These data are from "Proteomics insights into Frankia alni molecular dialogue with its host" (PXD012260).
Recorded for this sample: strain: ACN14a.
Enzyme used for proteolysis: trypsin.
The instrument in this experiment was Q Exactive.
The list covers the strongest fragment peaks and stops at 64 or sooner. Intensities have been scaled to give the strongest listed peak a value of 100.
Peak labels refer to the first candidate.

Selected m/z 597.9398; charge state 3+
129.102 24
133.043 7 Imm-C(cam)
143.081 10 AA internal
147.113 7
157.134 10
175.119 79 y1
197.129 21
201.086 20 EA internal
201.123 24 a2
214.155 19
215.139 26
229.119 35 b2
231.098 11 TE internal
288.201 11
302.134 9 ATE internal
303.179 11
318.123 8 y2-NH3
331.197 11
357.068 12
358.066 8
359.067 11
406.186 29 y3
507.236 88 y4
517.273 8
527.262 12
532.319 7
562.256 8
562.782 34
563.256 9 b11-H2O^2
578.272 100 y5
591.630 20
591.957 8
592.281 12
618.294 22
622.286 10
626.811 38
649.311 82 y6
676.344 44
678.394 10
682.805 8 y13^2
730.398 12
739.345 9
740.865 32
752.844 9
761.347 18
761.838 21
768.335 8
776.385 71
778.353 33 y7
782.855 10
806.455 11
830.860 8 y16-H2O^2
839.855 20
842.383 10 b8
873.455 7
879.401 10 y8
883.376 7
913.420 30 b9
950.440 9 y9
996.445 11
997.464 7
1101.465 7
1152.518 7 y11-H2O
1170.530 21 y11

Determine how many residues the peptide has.
The peptide has 17 residues.

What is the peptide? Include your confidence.
IDAQGHGYATEAATAC[Carbamidomethyl]R, 0.99

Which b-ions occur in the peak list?
b2, b8 and b9.

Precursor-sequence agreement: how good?
Against the calculated m/z of 597.9408, the error is -1.7 ppm.